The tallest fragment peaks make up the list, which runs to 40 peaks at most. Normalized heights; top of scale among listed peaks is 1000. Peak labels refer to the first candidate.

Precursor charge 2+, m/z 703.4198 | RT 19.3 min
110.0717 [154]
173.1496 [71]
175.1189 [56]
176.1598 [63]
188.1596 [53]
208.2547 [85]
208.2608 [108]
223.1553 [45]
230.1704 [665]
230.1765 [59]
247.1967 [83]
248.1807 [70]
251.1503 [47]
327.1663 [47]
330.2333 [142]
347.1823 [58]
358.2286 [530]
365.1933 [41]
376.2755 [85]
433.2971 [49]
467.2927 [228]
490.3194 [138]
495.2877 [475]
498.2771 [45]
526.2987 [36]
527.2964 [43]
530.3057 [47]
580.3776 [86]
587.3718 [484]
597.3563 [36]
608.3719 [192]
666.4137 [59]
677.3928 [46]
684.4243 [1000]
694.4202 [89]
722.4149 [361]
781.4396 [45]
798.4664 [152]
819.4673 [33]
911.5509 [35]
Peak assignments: y1 +K(tmt) 376.2755, y2 +G 433.2971, y3 +G 490.3194, y4 +P 587.3718, y5 +P 684.4243, y6 +N 798.4664, y7 +L 911.5509, b1 +(tmt)-Q 358.2286, b2 +H 495.2877, b3 +L 608.3719, b4 +N 722.4149, b5 +P 819.4673, y6-NH3 781.4396, a1 330.2333, a2 467.2927, a3 580.3776, p-H2O++ 694.4202, internal HL-CO 223.1553, internal HL 251.1503, internal HLN 365.1933, immonium H 110.0717, whole tag 230.1704
Proposed peptide: (tmt)-QHLNPPGGK(tmt)
ID confidence: almost certain
Mods: a TMT 6/10/11-plex tag on the N-terminus and a TMT 6/10/11-plex tag on K9; Molecular formula: C57[13C]8H106N16[15N]2O16; Calculated mass: 1404.8243 Da; Precursor error: +0.5 ppm; Share of listed intensity explained: 83%; Backbone bonds with an ion: 8 of 8; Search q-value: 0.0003; Protein match: Jupiter microtubule associated homolog 2 (JPT2, Q9H910); Protein positions: 82-90; Measured neutral mass: 1404.825 Da; Residues whose order the peaks leave open: none

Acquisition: The sample under study is from Homo sapiens. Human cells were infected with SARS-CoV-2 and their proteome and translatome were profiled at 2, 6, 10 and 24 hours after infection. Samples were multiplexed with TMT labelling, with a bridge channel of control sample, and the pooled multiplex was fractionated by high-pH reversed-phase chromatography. Experimental condition: run type: fraction series; material: cells; fraction: 5. Protease: trypsin. Acquisition: HCD on Q Exactive HF.